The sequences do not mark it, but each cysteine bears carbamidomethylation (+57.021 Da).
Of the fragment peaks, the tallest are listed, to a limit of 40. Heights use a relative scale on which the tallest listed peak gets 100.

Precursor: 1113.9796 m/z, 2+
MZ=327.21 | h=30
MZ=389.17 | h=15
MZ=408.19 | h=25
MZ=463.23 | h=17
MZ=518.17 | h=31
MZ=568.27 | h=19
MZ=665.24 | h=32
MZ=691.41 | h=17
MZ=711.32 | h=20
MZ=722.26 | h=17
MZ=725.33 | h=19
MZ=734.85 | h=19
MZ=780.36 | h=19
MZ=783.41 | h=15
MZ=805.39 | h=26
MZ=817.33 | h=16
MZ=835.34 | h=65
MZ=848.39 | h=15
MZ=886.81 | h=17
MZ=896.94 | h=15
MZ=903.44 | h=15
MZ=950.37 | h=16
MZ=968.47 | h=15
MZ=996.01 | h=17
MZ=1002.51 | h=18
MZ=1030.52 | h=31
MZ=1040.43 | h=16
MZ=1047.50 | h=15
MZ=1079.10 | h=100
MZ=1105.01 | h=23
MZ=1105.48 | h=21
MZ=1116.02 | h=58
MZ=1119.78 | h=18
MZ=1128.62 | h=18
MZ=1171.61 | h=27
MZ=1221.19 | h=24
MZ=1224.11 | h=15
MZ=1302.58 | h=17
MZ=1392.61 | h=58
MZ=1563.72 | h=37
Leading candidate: SDDEAFGIYDELFSYACPK [strong, 90%]
Chemical formula: C100H139N21O35S | Calculated mass: 2225.9463 Da | Error: -0.7 ppm | Cleavages seen: 5 of 18 | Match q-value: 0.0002
Peak identities: 725.33 y_6 | 1392.61 y_11 | 518.17 b_5 | 665.24 b_6 | 722.26 b_7 | 835.34 b_8 | 817.33 b_8-H2O

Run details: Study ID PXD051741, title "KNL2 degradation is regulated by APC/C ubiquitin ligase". The sample was obtained from Arabidopsis thaliana. Experimental condition: extract: IgG bead affinity purification, in-gel tryptic digest. Protease: trypsin. Data were collected on maXis.